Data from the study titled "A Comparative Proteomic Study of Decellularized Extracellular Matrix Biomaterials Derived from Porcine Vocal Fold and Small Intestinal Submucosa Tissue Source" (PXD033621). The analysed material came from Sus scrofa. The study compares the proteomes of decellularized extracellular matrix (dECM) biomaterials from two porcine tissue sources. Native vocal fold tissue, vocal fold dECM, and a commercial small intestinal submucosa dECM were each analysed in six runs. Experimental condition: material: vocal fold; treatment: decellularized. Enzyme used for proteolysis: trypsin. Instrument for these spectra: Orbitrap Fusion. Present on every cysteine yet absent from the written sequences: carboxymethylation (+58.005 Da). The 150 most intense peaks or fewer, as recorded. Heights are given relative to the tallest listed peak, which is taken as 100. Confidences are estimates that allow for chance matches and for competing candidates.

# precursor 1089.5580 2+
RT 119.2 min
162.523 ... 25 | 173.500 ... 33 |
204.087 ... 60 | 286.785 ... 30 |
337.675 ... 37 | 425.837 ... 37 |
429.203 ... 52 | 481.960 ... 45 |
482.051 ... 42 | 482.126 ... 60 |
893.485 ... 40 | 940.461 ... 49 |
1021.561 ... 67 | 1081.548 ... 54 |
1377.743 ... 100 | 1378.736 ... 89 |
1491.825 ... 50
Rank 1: ADLEMQIENLKEELAYLR
Confidence: about even, 60%
Competing matches: none of these - about even, 40%
Ions assigned:
y7 893.49
y8 1021.56
y11 1377.74
b4 429.20
y11 iso1 1378.74